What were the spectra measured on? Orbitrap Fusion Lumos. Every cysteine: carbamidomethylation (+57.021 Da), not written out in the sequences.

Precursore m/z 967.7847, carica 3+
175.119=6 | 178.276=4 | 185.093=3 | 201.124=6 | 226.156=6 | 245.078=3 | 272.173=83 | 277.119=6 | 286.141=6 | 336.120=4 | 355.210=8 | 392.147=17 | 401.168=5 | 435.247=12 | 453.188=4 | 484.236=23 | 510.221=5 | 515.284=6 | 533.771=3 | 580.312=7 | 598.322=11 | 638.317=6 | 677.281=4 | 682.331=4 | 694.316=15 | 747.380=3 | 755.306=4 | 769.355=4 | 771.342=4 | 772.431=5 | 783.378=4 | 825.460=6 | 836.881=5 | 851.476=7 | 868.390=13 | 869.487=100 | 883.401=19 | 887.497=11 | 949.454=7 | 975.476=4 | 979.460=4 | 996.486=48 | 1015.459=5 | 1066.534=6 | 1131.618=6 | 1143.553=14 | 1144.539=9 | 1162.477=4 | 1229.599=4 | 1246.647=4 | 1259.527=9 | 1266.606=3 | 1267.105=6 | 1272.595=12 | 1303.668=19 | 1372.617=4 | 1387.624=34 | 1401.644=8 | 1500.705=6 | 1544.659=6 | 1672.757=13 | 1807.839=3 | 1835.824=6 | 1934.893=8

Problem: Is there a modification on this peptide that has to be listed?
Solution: Yes. Modification list: phosphorylation on T23.

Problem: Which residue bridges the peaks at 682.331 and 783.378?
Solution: Peak-to-peak difference 101.047; matches threonine (T), residue mass 101.048.

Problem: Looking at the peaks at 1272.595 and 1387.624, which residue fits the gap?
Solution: It works out to 115.029, which fits aspartate (D) (residue mass 115.027).

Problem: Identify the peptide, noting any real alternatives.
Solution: KPPEADMNIFEDIGDYVPSTTKT[Phospho]PR [0.98]

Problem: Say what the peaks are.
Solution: 175.119 = y(1), 185.093 = internal-PS, 226.156 = b(2), 245.078 = internal-ED, 272.173 = y(2), 277.119 = internal-FE, 286.141 = internal-DIG, 336.120 = internal-GDY, 355.210 = y(3)-98, 392.147 = internal-FED, 401.168 = internal-DIGD, 435.247 = y(8)-98^2+, 453.188 = y(3), 484.236 = y(8)^2+, 510.221 = internal-PPEAD, 515.284 = internal-PSTTK, 533.771 = y(9)^2+, 638.317 = b(6), 682.331 = y(5), 694.316 = b(12)^2+, 769.355 = b(7), 772.431 = y(7)-98, 783.378 = y(6), 836.881 = b(15)^2+, 869.487 = y(8)-98, 883.401 = b(8), 949.454 = y(8)-18, 979.460 = b(9)-17, 996.486 = b(9), 1066.534 = y(9), 1131.618 = y(10)-98, 1143.553 = b(10), 1144.539 = b(10) isotope, 1229.599 = y(10), 1246.647 = y(11)-98, 1266.606 = b(23)-98^2+, 1267.105 = b(23)-98^2+ isotope, 1272.595 = b(11), 1303.668 = y(12)-98, 1387.624 = b(12), 1401.644 = y(12), 1500.705 = b(13), 1672.757 = b(15), 1807.839 = a(16), 1835.824 = b(16), 1934.893 = b(17)

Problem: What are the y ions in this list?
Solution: y1, y2, y3, y5, y6, y8, y9, y10 and y12.

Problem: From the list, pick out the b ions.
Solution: b2, b6, b7, b8, b9, b10, b11, b12, b13, b15, b16 and b17.

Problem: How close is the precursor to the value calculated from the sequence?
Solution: The expected m/z is 967.7841, making the error +0.7 ppm.